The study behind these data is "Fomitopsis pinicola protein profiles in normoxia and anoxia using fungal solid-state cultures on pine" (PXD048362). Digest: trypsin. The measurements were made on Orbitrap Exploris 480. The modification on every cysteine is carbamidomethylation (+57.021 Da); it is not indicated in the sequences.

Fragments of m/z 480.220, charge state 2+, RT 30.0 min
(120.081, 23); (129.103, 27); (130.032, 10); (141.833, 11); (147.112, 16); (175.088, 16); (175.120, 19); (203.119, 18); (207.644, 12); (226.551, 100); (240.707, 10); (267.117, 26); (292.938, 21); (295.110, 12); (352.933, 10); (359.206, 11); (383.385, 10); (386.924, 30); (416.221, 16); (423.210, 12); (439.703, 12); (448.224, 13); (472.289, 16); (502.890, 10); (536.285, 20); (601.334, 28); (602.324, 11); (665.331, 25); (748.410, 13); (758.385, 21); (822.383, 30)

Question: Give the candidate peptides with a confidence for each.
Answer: M[Oxidation]FEIM[Oxidation]TR
Confidence: 99%
Alternative assignments: none

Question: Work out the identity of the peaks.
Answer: y1+ +R (175.12); y3+ +M[Oxidation]T (423.21); y4+ +I (536.29); y5+ +E (665.33); b2+ +M[Oxidation]F (295.11); y3-CH4SO+ (359.21); y4-CH4SO+ (472.29); y5-CH4SO+ (601.33); a2+ (267.12); precursor-CH4SO++ (448.22); immonium F (120.08)

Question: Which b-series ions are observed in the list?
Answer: b2.

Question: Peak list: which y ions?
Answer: y1, y3, y4 and y5.

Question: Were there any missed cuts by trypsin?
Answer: None.

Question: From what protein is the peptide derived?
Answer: Small ribosomal subunit protein eS1 (RPS1, A0A165U678, Daedalea quercina), residues 168 to 174 (shared; other genes: 1).